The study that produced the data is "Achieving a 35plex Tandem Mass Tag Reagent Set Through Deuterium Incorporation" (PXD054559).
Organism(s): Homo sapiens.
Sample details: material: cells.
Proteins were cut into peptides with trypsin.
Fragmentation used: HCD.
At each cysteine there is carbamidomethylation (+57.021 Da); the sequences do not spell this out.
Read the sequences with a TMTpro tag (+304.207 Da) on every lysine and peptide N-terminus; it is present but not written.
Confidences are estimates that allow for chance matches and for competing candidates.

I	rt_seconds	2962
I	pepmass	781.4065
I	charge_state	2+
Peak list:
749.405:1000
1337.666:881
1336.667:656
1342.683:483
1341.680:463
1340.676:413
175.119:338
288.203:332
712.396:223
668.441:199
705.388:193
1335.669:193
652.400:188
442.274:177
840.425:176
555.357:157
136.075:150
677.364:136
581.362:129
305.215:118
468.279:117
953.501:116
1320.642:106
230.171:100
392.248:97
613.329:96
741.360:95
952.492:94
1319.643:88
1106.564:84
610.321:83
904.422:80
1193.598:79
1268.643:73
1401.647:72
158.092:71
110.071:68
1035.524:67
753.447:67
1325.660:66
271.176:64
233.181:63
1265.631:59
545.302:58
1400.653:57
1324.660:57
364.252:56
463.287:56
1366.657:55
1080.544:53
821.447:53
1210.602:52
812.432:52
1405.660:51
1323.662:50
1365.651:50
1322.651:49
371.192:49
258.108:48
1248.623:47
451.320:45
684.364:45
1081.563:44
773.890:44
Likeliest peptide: SAM(+15.99)MYIQELR
Probability correct: 99%
Error: +1.3 ppm | Explained intensity: 34% | Cleavages seen: 8 of 9 | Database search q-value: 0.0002 | Taxon: Homo sapiens | Neutral mass: 1560.798 Da | Order not shown by the fragments: Q7-E8
Marked peaks:
* 749.405 = precursor-64(2+)
* 175.119 = y1
* 288.203 = y2
* 840.425 = b5-64
* 136.075 = imm(Y)
* 677.364 = b4-64
* 305.215 = tag ion
* 392.248 = b1
* 741.360 = b4
* 952.492 = y7
* 1106.564 = y9-64
* 610.321 = b3
* 904.422 = b5
* 158.092 = y1-17
* 1035.524 = y8-64
* 271.176 = y2-17
* 545.302 = y4
* 364.252 = a1
* 463.287 = b2
* 821.447 = y6
* 1210.602 = b8-64
* 1081.563 = b7-64